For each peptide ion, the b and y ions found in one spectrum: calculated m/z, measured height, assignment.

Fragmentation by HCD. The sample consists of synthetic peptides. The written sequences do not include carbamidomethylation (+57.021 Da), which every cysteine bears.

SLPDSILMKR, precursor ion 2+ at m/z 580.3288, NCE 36
175.119 -- 710 "y1"
201.123 -- 339 "b2"
374.231 -- 57 "y6 2+"
413.203 -- 57 "b4"
431.744 -- 46 "y7 2+"
434.254 -- 219 "y3"
480.271 -- 716 "y8 2+"
547.338 -- 544 "y4"
660.423 -- 86 "y5"
747.455 -- 795 "y6"
862.482 -- 828 "y7"
959.534 -- 1000 "y8"

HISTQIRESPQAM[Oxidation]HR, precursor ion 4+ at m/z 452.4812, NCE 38
156.593 -- 89 "y2 2+"
175.119 -- 572 "y1"
230.110 -- 44 "y3 2+"
251.150 -- 929 "b2"
265.629 -- 23 "y4 2+"
312.178 -- 363 "y2"
338.182 -- 65 "b3"
378.185 -- 68 "y6 2+"
418.741 -- 68 "b7 2+"
439.230 -- 106 "b4"
459.213 -- 143 "y3"
483.262 -- 240 "b8 2+"
526.778 -- 1000 "b9 2+"
530.250 -- 256 "y4"
567.289 -- 88 "b5"
575.304 -- 45 "b10 2+"
639.333 -- 75 "b11 2+"
658.309 -- 36 "y5"
684.844 -- 39 "y11 2+"
778.884 -- 40 "y13 2+"

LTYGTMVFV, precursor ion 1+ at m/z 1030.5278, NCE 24
265.155 -- 53 "y2"
364.223 -- 24 "y3"
435.224 -- 20 "b4"
495.264 -- 54 "y4"
536.271 -- 93 "b5"
596.311 -- 23 "y5"
667.312 -- 451 "b6"
766.380 -- 1000 "b7"
816.396 -- 208 "y7"
913.449 -- 471 "b8"
917.444 -- 16 "y8"

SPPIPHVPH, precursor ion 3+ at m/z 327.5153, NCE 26
156.077 -- 262 "y1"
185.092 -- 224 "b2"
245.132 -- 91 "y4 2+"
253.130 -- 608 "y2"
282.145 -- 7 "b3"
293.658 -- 1000 "y5 2+"
350.200 -- 55 "y6 2+"
352.198 -- 167 "y3"
395.229 -- 9 "b4"
398.727 -- 293 "y7 2+"
447.253 -- 108 "y8 2+"
489.257 -- 65 "y4"
586.310 -- 904 "y5"
699.394 -- 21 "y6"
796.446 -- 10 "y7"

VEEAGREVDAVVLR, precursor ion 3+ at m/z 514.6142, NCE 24
175.119 -- 8 "y1"
194.139 -- 1 "y3 2+"
229.118 -- 214 "b2"
243.674 -- 5 "y4 2+"
279.192 -- 2 "y5 2+"
288.203 -- 9 "y2"
336.706 -- 2 "y6 2+"
358.161 -- 28 "b3"
386.185 -- 11 "b7 2+"
387.271 -- 50 "y3"
429.198 -- 7 "b4"
435.719 -- 9 "b8 2+"
486.340 -- 30 "y4"
493.233 -- 16 "b9 2+"
528.751 -- 13 "b10 2+"
578.286 -- 2 "b11 2+"
592.841 -- 202 "y11 2+"
627.820 -- 1 "b12 2+"
642.321 -- 7 "b6"
657.362 -- 1000 "y12 2+"
672.404 -- 58 "y6"
721.884 -- 389 "y13 2+"
771.363 -- 14 "b7"
870.432 -- 7 "b8"
985.458 -- 7 "b9"
1056.496 -- 14 "b10"
1155.564 -- 2 "b11"

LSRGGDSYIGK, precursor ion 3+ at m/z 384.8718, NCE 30
147.113 -- 401 "y1"
159.113 -- 43 "y3 2+"
204.134 -- 748 "y2"
317.218 -- 323 "y3"
476.746 -- 70 "y9 2+"
480.282 -- 80 "y4"
520.262 -- 1000 "y10 2+"
567.314 -- 77 "y5"
586.294 -- 261 "b6"
673.326 -- 220 "b7"
836.390 -- 212 "b8"

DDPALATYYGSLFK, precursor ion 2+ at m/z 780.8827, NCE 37
147.113 -- 219 "y1"
231.061 -- 192 "b2"
294.181 -- 558 "y2"
328.114 -- 1000 "b3"
399.151 -- 855 "b4"
407.265 -- 248 "y3"
494.297 -- 243 "y4"
512.235 -- 258 "b5"
551.319 -- 503 "y5"
583.272 -- 98 "b6"
617.329 -- 22 "y11 2+"
684.320 -- 19 "b7"
714.382 -- 461 "y6"
877.445 -- 248 "y7"
978.493 -- 365 "y8"
1049.530 -- 458 "y9"
1162.614 -- 186 "y10"
1233.651 -- 97 "y11"
1330.704 -- 13 "y12"

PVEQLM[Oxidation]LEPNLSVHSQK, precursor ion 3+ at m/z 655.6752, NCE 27
147.113 -- 76 "y1"
197.128 -- 205 "b2"
275.171 -- 26 "y2"
326.171 -- 134 "b3"
362.203 -- 124 "y3"
399.727 -- 33 "y7 2+"
454.230 -- 160 "b4"
499.262 -- 161 "y4"
505.275 -- 1000 "y9 2+"
567.314 -- 212 "b5"
569.796 -- 53 "y10 2+"
598.331 -- 115 "y5"
685.363 -- 310 "y6"
699.856 -- 58 "y12 2+"
714.349 -- 510 "b6"
756.398 -- 115 "y13 2+"
798.447 -- 187 "y7"
802.411 -- 46 "b14 2+"
820.427 -- 50 "y14 2+"
827.433 -- 269 "b7"
884.949 -- 194 "y15 2+"
912.490 -- 110 "y8"
934.483 -- 80 "y16 2+"
956.476 -- 312 "b8"
1009.543 -- 919 "y9"
1138.585 -- 57 "y10"
1167.571 -- 61 "b10"

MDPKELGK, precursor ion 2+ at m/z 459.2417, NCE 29
147.113 -- 29 "y1"
204.134 -- 34 "y2"
247.075 -- 191 "b2"
287.682 -- 4 "y5 2+"
317.218 -- 43 "y3"
336.208 -- 1000 "y6 2+"
393.721 -- 38 "y7 2+"
446.261 -- 71 "y4"
574.356 -- 74 "y5"
601.265 -- 12 "b5"
671.409 -- 484 "y6"
714.349 -- 4 "b6"
786.436 -- 84 "y7"

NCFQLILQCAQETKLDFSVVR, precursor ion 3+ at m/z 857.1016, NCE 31
175.119 -- 268 "y1"
274.187 -- 32 "y2"
275.081 -- 685 "b2"
422.149 -- 267 "b3"
460.288 -- 38 "y4"
550.208 -- 173 "b4"
607.356 -- 313 "y5"
663.292 -- 181 "b5"
696.878 -- 70 "y12 2+"
722.383 -- 184 "y6"
776.376 -- 152 "b6"
776.893 -- 402 "y13 2+"
835.467 -- 256 "y7"
840.922 -- 375 "y14 2+"
889.460 -- 61 "b7"
897.464 -- 1000 "y15 2+"
954.006 -- 646 "y16 2+"
963.562 -- 126 "y8"
1010.548 -- 522 "y17 2+"
1064.610 -- 180 "y9"
1074.578 -- 373 "y18 2+"
1148.112 -- 347 "y19 2+"
1193.652 -- 141 "y10"
1321.711 -- 69 "y11"
1392.748 -- 120 "y12"
1552.779 -- 178 "y13"

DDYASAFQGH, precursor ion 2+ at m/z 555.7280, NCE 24
156.077 -- 102 "y1"
213.098 -- 132 "y2"
231.061 -- 226 "b2"
323.651 -- 6 "y6 2+"
341.157 -- 90 "y3"
394.124 -- 502 "b3"
440.701 -- 149 "y8 2+"
465.162 -- 194 "b4"
488.225 -- 283 "y4"
552.194 -- 56 "b5"
559.262 -- 293 "y5"
623.231 -- 28 "b6"
646.294 -- 1000 "y6"
717.331 -- 674 "y7"
770.299 -- 8 "b7"
880.395 -- 183 "y8"

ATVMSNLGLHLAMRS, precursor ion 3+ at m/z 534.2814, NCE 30
106.050 -- 58 "y1"
173.092 -- 257 "b2"
262.151 -- 33 "y2"
272.160 -- 38 "b3"
357.689 -- 30 "y6 2+"
393.191 -- 41 "y3"
442.742 -- 106 "y8 2+"
464.229 -- 149 "y4"
499.284 -- 105 "y9 2+"
556.306 -- 161 "y10 2+"
577.313 -- 129 "y5"
599.822 -- 874 "y11 2+"
665.342 -- 1000 "y12 2+"
670.347 -- 29 "b13 2+"
714.372 -- 239 "y6"
714.876 -- 419 "y13 2+"
765.400 -- 32 "y14 2+"
827.456 -- 61 "y7"
884.477 -- 246 "y8"
997.561 -- 33 "y9"
1198.636 -- 59 "y11"